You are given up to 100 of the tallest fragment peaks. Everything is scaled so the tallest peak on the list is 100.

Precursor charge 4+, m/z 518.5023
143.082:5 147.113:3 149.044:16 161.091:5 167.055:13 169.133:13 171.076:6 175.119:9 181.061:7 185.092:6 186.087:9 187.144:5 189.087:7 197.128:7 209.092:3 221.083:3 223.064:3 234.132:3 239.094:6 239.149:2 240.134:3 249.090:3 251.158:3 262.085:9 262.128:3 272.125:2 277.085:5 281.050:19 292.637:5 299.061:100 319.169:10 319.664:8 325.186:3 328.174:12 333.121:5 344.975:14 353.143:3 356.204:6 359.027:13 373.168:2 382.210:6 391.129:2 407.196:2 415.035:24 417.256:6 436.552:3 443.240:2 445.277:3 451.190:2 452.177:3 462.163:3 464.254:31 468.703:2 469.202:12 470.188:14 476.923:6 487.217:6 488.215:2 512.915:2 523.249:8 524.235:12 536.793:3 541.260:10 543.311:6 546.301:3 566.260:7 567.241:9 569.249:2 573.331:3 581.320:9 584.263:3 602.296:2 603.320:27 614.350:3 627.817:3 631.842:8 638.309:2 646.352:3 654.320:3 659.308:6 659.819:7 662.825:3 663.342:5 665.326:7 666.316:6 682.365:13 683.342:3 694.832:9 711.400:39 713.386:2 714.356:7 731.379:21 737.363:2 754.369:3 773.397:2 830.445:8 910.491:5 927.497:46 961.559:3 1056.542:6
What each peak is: y1 at 175.119 | b2-H2O at 239.149 | b2-NH3 at 240.134 | b5^2 at 292.637 | int. PVQ at 325.186 | int. ANM[Oxidation] at 333.121 | int. PVAN at 382.210 | int. NM[Oxidation]E at 391.129 | y3 at 417.256 | int. ANM[Oxidation]E at 462.163 | y8^2 at 464.254 | b4-H2O at 469.202 | b4-NH3 at 470.188 | b4 at 487.217 | y4 at 546.301 | b5-H2O at 566.260 | b5-NH3 at 567.241 | b5 at 584.263 | y10^2 at 602.296 | y5 at 603.320 | y11^2 at 659.308 | b6-H2O at 665.326 | b6-NH3 at 666.316 | b6 at 683.342 | y12^2 at 694.832 | y6-NH3 at 714.356 | y6 at 731.379 | b7 at 754.369 | y7 at 830.445 | y8 at 927.497 | y9 at 1056.542
Interpretation: QKDDPVANM[Oxidation]EPVQGENKR
Estimated confidence: 99%
Competing matches: -
Mods: oxidation on M9 | Molecular formula: C84H139N27O32S | Calculated mass: 2069.9800 Da | Precursor mass error: +0.0 ppm | Matched intensity: 34% | Taxon: Homo sapiens | Measured neutral mass: 2069.980 Da | Residues whose order the peaks leave open: Q1-D4, N16-K17

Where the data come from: The sample was obtained from Homo sapiens. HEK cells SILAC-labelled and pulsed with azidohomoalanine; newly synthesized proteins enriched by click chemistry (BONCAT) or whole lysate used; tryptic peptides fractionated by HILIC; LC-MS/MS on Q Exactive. Recorded for this sample: material: cultured cells; fraction: HILIC fraction 14. Peptides were produced with trypsin as the protease. The experiment used HCD for fragmentation.